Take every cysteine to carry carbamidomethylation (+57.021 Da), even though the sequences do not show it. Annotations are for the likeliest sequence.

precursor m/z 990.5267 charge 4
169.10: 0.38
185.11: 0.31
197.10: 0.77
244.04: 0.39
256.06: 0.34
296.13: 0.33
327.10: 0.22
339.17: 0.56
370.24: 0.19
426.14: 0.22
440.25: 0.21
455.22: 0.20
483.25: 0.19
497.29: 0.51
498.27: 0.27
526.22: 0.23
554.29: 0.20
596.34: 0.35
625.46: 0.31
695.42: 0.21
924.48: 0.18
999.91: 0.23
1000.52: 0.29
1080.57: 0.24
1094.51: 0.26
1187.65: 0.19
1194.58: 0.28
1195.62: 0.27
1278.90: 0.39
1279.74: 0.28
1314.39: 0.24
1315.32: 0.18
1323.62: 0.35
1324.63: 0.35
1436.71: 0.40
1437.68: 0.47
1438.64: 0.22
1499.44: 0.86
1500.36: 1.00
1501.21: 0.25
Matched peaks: no ion series assigned
Sequence: unknown

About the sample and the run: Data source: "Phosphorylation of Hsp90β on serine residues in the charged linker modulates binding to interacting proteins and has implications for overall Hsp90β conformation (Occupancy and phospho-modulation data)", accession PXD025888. Organism: Homo sapiens. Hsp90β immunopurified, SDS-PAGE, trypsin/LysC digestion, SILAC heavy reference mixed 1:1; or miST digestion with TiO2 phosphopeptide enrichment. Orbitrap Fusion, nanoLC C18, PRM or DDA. Source instrument: Orbitrap Fusion. Fragments were measured at unit resolution, so match them within 0.5 m/z.